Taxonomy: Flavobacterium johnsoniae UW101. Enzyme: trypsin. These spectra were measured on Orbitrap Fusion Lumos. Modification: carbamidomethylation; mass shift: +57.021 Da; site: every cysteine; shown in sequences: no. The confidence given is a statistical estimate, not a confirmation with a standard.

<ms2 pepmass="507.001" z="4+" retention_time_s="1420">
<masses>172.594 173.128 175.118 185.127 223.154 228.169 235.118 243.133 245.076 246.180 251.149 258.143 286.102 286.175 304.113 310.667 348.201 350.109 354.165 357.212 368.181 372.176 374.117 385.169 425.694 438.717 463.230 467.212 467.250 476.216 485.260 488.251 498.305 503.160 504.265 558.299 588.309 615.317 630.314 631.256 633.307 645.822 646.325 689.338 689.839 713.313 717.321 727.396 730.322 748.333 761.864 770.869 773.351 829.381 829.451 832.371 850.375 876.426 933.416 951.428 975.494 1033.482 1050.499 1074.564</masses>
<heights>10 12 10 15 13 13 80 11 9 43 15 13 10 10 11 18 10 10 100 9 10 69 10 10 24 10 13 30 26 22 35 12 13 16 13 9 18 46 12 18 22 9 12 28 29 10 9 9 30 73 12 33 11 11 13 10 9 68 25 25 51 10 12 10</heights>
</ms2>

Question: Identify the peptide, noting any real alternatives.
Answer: HPHIYSDTVVKDEEEVK
ID confidence: 0.99

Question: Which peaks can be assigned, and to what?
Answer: 246.18 y2+ +VK | 504.27 y4+ +EE | 633.31 y5+ +E | 748.33 y6+ +D | 876.43 y7+ +K | 438.72 y7++ | 975.49 y8+ +V | 488.25 y8++ | 1074.56 y9+ +V | 588.31 y10++ +T | 645.82 y11++ +D | 689.34 y12++ +S | 770.87 y13++ +Y | 235.12 b2+ +HP | 372.18 b3+ +H | 485.26 b4+ +I | 243.13 b4++ | 368.18 b6++ +YS | 850.38 b7+ +D | 425.69 b7++ | 951.43 b8+ +T | 476.22 b8++ | 1050.50 b9+ +V | 228.17 y2-H2O+ | 357.21 y3-H2O+ | 730.32 y6-H2O+ | 761.86 y13-H2O++ | 354.17 b3-H2O+ | 467.25 b4-H2O+ | 630.31 b5-H2O+ | 832.37 b7-H2O+ | 933.42 b8-H2O+ | 467.21 b8-H2O++ | 223.15 internal HI-CO | 245.08 internal DE | 251.15 internal HI | 286.10 internal SDT-H2O | 304.11 internal SDT | 348.20 internal PHI | 374.12 internal DEE | 503.16 internal DEEE | 646.33 y11++ 13C | 689.84 y12++ 13C
Likely interfering peptide: IATIGTAPNR (2+, m/z 507.29): 175.12 y1+ | 185.13 b2+ | 286.18 b3+ | 558.30 y5+ | 615.32 y6+ | 829.45 y8+